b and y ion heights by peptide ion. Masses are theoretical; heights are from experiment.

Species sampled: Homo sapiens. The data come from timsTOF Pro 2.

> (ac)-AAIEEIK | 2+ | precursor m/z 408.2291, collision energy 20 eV
260.197 31 y2
298.176 27 b3
389.239 17 y3
427.219 15 b4
518.282 100 y4
556.261 38 b5
669.345 11 b6

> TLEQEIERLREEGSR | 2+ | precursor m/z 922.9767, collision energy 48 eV
215.139 33 b2
344.182 100 b3
448.215 37 y4
601.283 39 b5
714.367 18 b6
843.409 16 b7
1131.587 85 y9
1373.713 15 y11
1501.772 8 y12
1630.814 21 y13

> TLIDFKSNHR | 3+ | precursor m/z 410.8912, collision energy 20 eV
215.139 24 b2
394.712 21 y6^2
443.250 12 b4
452.225 26 y7^2
508.767 100 y8^2
513.253 9 y4
788.416 10 y6
903.443 8 y7

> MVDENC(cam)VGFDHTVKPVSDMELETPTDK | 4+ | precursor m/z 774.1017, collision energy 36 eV
262.140 43 y2
460.240 46 y4
475.186 59 b4
561.288 43 y5
589.229 38 b5
690.330 46 y6
731.343 59 y13^2
795.390 64 y14^2
803.415 39 y7
844.924 50 y15^2
848.328 37 b7
895.448 71 y16^2
932.457 34 y8
963.977 100 y17^2
1015.951 36 b18^2
1063.498 29 y9
1095.025 9 y19^2
1123.536 51 y20^2
1173.070 54 y21^2
1178.525 22 y10
1253.085 32 y22^2
1265.557 30 y11
1461.678 40 y13

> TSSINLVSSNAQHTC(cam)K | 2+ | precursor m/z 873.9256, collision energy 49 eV
276.119 57 b3
408.191 78 y3
503.246 33 b5
545.250 60 y4
616.330 100 b6
715.398 42 b7
744.346 54 y6
858.389 20 y7
945.421 39 y8
1032.453 40 y9
1131.521 45 y10
1244.605 48 y11
1358.648 26 y12

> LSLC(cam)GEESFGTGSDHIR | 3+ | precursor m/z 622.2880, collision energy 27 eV
314.207 48 b3
393.199 45 y7^2
421.709 83 y8^2
425.262 45 y3
474.238 39 b4
495.244 76 y9^2
538.760 55 y10^2
540.289 35 y4
603.281 47 y11^2
627.321 36 y5
684.342 41 y6
696.313 57 y13^2
776.328 71 y14^2
785.390 60 y7
832.870 43 y15^2
842.411 55 y8
876.377 100 b8
876.386 56 y16^2
1023.445 56 b9
1076.512 7 y10
1080.467 25 b10
1334.597 22 y12

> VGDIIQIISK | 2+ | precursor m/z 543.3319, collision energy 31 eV
272.124 59 b3
385.208 70 b4
460.313 82 y4
498.292 50 b5
588.372 78 y5
701.456 100 y6
814.540 57 y7
929.567 32 y8
986.588 46 y9

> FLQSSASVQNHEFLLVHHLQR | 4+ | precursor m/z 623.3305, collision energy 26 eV
345.693 63 y5^2
389.218 81 b3
476.250 43 b4
508.312 100 y8^2
553.320 44 y4
563.282 3 b5
646.367 58 y10^2
664.815 41 b12^2
690.379 55 y5
789.448 48 y6
835.947 57 y13^2
902.532 20 y7
964.516 61 y16^2
1015.616 30 y8
1051.548 37 y18^2

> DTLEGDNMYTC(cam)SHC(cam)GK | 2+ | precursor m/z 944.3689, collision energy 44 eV
330.166 52 b3
364.165 57 y3
459.209 52 b4
501.224 74 y4
588.256 95 y5
631.257 81 b6
748.286 50 y6
849.334 100 y7
876.340 45 b8
1012.398 43 y8
1143.438 47 y9
1257.481 28 y10
1429.529 42 y12
1524.573 46 b13

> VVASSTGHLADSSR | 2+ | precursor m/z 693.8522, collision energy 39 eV
349.183 89 y3
535.247 36 y5
602.314 41 b7
648.331 8 y6
739.373 92 b8
785.390 100 y7
842.411 56 y8
852.457 64 b9
943.459 62 y9
1030.491 41 y10
1117.523 51 y11
1188.560 28 y12

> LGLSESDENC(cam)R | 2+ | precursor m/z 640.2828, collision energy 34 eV
371.229 100 b4
449.193 59 y3
578.235 57 y4
587.304 33 b6
693.262 98 y5
780.294 100 y6
909.337 36 y7
996.369 54 y8
1109.453 51 y9
1166.474 33 y10